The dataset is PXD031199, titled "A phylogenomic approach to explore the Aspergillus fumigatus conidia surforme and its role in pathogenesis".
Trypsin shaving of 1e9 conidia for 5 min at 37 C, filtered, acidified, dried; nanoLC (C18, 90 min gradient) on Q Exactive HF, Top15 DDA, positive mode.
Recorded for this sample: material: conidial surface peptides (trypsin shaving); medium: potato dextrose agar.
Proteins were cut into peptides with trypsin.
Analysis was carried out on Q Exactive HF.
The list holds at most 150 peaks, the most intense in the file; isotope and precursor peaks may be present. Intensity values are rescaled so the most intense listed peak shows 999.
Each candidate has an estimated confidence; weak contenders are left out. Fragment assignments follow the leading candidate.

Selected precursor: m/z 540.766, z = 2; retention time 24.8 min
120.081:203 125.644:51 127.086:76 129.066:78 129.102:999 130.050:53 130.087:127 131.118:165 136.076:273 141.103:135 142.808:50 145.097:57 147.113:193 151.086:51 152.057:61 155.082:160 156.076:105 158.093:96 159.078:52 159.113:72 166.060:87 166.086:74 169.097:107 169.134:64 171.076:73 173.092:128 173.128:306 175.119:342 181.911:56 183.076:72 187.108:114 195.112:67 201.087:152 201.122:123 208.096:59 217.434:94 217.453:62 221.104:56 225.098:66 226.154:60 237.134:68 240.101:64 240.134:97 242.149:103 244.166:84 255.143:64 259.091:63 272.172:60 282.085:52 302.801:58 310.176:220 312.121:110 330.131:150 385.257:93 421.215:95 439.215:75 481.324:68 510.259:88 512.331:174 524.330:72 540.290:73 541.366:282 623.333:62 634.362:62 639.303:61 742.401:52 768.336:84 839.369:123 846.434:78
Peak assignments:
147.11  y1
310.18  y2
439.22  y3
510.26  y4
639.30  y5
768.34  y6
839.37  y7
242.15  b2
129.10  y1-H2O
130.09  y1-NH3
421.22  y3-H2O
136.08  imm. Y
ID: IQAEEAEYK - 0.99
Molecular formula: C47H73N11O18 | Monoisotopic mass: 1079.5135 Da | Share of listed intensity explained: 31% | Cleavages seen: 7 of 8